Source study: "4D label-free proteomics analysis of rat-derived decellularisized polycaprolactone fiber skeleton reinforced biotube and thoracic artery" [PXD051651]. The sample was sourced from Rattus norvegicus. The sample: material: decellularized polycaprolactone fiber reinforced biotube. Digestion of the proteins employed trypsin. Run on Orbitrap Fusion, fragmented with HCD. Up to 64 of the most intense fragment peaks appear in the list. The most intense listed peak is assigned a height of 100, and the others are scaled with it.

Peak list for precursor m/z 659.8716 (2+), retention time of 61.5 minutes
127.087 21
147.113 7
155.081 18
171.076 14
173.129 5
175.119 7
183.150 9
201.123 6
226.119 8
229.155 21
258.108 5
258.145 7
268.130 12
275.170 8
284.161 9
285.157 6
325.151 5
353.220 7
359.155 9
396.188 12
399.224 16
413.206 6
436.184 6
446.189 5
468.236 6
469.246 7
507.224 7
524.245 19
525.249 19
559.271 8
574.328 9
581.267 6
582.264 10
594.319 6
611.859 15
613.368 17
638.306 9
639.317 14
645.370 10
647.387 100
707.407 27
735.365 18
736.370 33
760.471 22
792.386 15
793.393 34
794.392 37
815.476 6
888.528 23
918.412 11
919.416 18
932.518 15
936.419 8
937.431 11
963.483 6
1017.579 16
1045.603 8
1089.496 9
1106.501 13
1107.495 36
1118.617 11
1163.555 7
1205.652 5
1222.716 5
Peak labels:
y1 +R 175.119
y5 647.387
y6 +I 760.471
y7 +Q 888.528
y8 +E 1017.579
y9 +T 1118.617
y10 +S 1205.652
b2 +LS 201.123
b5 +TEQ 559.271
y10-H2O(2+) 594.319
b3-H2O 284.161
b4-H2O 413.206
a2 173.129
internal TEQ 359.155
internal STEQ 446.189
Candidates:
1. LSTEQIPVLYR	very high
Modifications: none
Chemical formula: C60H99N15O18
Matched intensity: 27%
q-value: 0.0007
Protein: Glutamine--fructose-6-phosphate aminotransferase [isomerizing] 2 (Gfpt2, Q4KMC4)
Species: Rattus norvegicus